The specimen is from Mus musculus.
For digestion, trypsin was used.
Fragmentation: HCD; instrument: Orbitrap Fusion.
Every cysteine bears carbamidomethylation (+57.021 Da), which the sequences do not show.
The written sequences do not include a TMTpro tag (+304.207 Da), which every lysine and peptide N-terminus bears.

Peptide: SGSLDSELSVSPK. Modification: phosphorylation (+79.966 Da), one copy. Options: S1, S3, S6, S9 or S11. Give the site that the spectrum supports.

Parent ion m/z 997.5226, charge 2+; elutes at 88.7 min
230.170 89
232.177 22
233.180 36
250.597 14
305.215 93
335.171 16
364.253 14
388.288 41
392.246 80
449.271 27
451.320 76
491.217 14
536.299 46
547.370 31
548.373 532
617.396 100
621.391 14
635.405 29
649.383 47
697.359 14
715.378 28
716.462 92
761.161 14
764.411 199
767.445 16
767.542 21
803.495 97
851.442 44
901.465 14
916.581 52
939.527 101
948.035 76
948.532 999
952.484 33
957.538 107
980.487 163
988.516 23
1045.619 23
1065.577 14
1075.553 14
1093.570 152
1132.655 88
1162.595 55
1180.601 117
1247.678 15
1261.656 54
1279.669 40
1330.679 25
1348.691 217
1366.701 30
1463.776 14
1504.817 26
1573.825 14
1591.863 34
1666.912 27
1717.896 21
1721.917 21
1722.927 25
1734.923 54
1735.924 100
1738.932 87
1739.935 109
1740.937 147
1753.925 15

The assignment to S11 agrees with y3 at 715.378, b9 at 1180.601 and b10 at 1279.669, while the assignment to S9 does not. It is S11, and not S6, that fits b7 at 980.487, b8 at 1093.570 and b9 at 1180.601. Ion evidence (b5 at 764.411, b7 at 980.487 and b8 at 1093.570) fits S11, not S3. With the modification at S11, the peptide reads SGSLDSELSVS[Phospho]PK.

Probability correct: 0.99
Ion assignments: y1 (451.320) | y2 (548.373) | y3 (715.378) | y5 (901.465) | b1 (392.246) | b2 (449.271) | b3 (536.299) | b4 (649.383) | b5 (764.411) | b6 (851.442) | b7 (980.487) | b8 (1093.570) | b9 (1180.601) | b10 (1279.669) | y3-H3PO4 (617.396) | y3-H2O (697.359) | y4-H3PO4 (716.462) | y5-H3PO4 (803.495) | y6-H3PO4 (916.581) | y7-H3PO4 (1045.619) | y8-H3PO4 (1132.655) | y9-H3PO4 (1247.678) | y12-H3PO4 (1504.817) | b8-H2O (1075.553) | b9-H2O (1162.595) | b10-H2O (1261.656) | b11-H3PO4 (1348.691) | a1 (364.253) | a4 (621.391) | a8 (1065.577) | p-H3PO4++ (948.532) | p-H2O++ (988.516) | whole tag (305.215)